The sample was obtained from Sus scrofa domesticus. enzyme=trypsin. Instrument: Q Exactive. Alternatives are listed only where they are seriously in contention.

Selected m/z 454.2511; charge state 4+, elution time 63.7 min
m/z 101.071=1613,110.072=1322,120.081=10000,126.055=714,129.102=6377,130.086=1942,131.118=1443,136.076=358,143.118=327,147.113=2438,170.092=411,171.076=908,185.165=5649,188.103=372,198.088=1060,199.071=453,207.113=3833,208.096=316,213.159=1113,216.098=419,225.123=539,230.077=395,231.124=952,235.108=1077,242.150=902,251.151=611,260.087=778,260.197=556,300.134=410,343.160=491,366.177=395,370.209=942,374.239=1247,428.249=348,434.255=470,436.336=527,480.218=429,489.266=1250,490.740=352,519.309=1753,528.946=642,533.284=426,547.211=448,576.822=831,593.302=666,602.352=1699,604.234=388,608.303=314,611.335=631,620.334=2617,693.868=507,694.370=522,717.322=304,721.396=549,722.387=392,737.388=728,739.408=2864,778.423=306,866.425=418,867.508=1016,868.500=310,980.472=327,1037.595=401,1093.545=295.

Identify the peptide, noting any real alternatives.
VLQSFSDGLKHLDNLK 99%

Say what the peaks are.
imm(Q) (101.071), imm(H) (110.072), imm(F) (120.081), y1-H2O (129.102), y1-NH3 (130.086), y1 (147.113), a2 (185.165), internal-QS-CO (188.103), internal-QS-H2O (198.088), internal-SF-CO (207.113), b2 (213.159), internal-QS (216.098), internal-DN (230.077), internal-SF (235.108), internal-LQ (242.150), internal-HL (251.151), internal-SDG (260.087), y2 (260.197), internal-LDN (343.160), internal-HLD (366.177), y6++ (370.209), y3 (374.239), b4 (428.249), y7++ (434.255), internal-HLDN (480.218), y4 (489.266), y9++ (519.309), y10++ (576.822), y5 (602.352), y11-H2O++ (611.335), y11++ (620.334), y12++ (693.868), y12++ isotope (694.370), y6-H2O (721.396), y6-NH3 (722.387), y13++ (737.388), y6 (739.408), y7 (867.508)

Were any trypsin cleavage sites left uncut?
The enzyme failed to cut after K10, giving a count of 1.